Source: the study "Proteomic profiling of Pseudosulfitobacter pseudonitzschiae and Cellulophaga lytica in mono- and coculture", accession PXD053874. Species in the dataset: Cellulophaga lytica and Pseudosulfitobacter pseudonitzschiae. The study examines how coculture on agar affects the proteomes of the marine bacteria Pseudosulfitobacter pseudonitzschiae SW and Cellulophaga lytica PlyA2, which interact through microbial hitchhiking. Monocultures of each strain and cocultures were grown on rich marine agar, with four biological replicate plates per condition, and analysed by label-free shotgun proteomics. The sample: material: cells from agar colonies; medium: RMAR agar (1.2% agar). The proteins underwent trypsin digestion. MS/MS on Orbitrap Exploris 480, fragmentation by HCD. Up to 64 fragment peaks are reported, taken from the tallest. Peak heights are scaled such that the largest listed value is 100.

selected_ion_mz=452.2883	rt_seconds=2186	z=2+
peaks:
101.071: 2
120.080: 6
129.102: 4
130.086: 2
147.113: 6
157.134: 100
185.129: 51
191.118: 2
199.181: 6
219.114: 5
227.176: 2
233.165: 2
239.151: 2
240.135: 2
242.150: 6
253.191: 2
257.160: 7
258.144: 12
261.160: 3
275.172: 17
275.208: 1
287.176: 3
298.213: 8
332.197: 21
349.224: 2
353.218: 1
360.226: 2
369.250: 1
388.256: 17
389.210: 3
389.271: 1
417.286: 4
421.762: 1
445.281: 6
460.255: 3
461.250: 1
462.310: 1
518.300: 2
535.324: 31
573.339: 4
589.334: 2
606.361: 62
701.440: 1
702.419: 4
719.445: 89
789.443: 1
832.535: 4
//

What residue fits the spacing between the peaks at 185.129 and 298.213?
A gap of 113.084 fits leucine or isoleucine (L/I), residue mass 113.084.

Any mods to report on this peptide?
None.

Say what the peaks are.
y1+ +K at 147.113; y2+ +Q at 275.172; y3+ +L at 388.256; y4+ +F at 535.324; y5+ +A at 606.361; y6+ +L at 719.445; y6++ at 360.226; y7+ +L at 832.535; b2+ +AL at 185.129; b3+ +L at 298.213; b4+ +A at 369.250; y1-H2O+ at 129.102; y1-NH3+ at 130.086; y2-H2O+ at 257.160; y2-NH3+ at 258.144; y4-NH3+ at 518.300; y5-NH3+ at 589.334; y6-NH3+ at 702.419; a2+ at 157.134; internal AF-CO at 191.118; internal LL-CO at 199.181; internal AF at 219.114; internal LL at 227.176; internal FL-CO at 233.165; internal LQ at 242.150; internal FL at 261.160; internal LAF at 332.197; internal LLAF at 445.281; internal AFLQ at 460.255; imm(Q) at 101.071; imm(F) at 120.080

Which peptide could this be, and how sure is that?
1. ALLAFLQK (very strong, 99%)